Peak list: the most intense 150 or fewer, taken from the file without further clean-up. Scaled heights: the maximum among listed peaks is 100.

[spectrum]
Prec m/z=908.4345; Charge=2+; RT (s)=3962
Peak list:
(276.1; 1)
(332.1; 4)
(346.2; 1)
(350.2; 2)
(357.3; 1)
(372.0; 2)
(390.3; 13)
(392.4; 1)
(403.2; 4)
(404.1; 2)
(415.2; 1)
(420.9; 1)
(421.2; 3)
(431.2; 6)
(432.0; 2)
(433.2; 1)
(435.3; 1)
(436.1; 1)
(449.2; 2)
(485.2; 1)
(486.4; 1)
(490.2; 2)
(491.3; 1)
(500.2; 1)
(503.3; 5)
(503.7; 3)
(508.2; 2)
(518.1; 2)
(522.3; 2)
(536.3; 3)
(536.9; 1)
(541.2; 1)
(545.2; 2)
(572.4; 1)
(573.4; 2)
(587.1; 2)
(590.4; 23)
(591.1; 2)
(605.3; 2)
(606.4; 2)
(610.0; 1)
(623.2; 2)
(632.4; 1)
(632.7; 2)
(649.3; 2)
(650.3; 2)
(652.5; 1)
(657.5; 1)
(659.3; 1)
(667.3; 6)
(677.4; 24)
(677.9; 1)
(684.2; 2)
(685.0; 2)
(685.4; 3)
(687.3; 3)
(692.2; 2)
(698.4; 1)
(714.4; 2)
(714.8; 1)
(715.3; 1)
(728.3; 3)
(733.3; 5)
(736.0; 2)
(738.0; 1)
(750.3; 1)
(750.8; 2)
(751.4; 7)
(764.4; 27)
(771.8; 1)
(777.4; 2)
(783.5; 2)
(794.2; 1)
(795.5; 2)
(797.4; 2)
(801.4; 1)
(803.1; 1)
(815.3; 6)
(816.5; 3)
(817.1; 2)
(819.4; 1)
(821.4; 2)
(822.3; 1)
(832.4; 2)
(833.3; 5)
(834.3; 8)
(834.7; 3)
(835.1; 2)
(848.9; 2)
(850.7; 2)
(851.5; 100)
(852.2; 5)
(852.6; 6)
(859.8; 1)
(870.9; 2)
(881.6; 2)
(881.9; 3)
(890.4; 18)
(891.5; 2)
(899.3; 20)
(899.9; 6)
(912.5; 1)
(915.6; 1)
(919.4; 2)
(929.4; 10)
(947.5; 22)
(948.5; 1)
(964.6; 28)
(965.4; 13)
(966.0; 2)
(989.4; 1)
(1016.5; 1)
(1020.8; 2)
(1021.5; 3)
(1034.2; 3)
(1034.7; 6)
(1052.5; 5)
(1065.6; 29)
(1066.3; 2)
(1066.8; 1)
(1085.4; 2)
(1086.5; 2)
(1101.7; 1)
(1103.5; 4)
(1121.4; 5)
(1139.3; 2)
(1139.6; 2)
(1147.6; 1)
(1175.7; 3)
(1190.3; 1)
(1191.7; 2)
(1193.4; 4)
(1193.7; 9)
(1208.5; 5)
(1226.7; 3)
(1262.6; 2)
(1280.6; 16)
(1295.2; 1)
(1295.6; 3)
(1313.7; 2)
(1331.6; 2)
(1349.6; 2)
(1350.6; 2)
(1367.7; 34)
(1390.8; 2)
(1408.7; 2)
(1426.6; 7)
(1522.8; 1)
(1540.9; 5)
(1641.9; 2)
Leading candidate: FDSVSSQTISSSSLNTR (firm, 99%)
Modified residues: none; Monoisotopic mass: 1814.8646 Da; Matched intensity: 62%; Protein: PSI domain-containing protein (AB1Y20_002843, A0AB34JA34); Location: 878-894; Measured neutral mass: 1814.854 Da; Order not fixed by the main ion series: F1-D2, T16-R17
Annotated peaks: 390.3 [y3]; 503.3 [y4]; 590.4 [y5]; 677.4 [y6]; 764.4 [y7]; 851.5 [y8]; 964.6 [y9]; 1065.6 [y10]; 1193.7 [y11]; 1280.6 [y12]; 1367.7 [y13]; 777.4 [y15^2]; 350.2 [b3]; 536.3 [b5]; 751.4 [b7]; 1052.5 [b10]; 1226.7 [b12]; 1313.7 [b13]; 1426.6 [b14]; 1540.9 [b15]; 573.4 [y5-17]; 1175.7 [y11-18]; 1262.6 [y12-18]; 1350.6 [y13-17]; 332.1 [b3-18]; 431.2 [b4-18]; 733.3 [b7-18]; 834.3 [b8-18]; 1034.7 [b10-18]; 1208.5 [b12-18]; 1295.6 [b13-18]; 1408.7 [b14-18]; 421.2 [a4]; 947.5 [b9-18 or y9-17]; 899.3 [p-18^2]

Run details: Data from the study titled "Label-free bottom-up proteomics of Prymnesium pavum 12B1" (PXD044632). Taxonomy: Prymnesium parvum. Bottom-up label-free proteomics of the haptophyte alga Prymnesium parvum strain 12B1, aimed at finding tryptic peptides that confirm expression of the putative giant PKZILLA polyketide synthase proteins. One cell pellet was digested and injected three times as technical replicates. Proteins were digested with trypsin. Instrument: Orbitrap Fusion (fragmentation by CID). MS2 resolution: low (0.5 m/z tolerance).